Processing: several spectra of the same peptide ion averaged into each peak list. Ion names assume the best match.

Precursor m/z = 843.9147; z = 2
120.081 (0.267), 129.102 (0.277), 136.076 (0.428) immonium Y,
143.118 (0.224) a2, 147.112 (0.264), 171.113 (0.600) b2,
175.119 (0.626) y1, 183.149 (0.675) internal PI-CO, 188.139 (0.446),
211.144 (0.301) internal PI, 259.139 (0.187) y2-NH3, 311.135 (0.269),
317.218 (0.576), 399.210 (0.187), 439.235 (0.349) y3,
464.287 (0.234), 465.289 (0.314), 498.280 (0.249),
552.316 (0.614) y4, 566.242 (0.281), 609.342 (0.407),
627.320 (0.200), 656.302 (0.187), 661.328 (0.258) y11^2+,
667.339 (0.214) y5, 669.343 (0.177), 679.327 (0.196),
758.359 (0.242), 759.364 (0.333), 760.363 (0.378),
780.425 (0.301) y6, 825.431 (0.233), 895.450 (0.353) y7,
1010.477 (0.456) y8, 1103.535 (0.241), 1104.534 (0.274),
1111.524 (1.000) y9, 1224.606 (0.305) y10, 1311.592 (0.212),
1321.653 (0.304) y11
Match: LGY(+31.99)PITDDLDIYTR, 0.99
Modified residues: dioxidation on Y3
Protein: Outer membrane protein A (ompA, P0A910)
Position in protein: 104-117
Taxon: Escherichia coli
Order not fixed by the main ion series: L1-G2, Y12-T13

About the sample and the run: The sample analysed here came from Escherichia coli. The experiment used HCD for fragmentation.